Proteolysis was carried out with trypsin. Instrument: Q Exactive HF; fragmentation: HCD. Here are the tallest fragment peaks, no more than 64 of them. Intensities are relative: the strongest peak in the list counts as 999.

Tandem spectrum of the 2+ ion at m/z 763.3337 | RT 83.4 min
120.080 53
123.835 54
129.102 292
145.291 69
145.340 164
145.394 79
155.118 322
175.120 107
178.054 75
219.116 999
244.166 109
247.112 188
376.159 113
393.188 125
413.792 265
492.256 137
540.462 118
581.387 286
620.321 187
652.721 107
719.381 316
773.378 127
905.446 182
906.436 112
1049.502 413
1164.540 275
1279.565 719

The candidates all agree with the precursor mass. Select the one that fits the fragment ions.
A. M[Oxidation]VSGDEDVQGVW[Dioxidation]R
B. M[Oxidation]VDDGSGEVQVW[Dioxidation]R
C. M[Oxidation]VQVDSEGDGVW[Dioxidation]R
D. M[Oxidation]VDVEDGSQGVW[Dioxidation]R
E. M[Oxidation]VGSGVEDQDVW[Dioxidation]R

It's B: M[Oxidation]VDDGSGEVQVW[Dioxidation]R.

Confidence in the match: fairly high
Marked peaks:
y1+	175.120
a2+	219.116
b2+	247.112
y2-NH3+	376.159
y2+	393.188
y3+	492.256
y4+	620.321
y5+	719.381
y7+	905.446
y9+	1049.502
y10+	1164.540
y11+	1279.565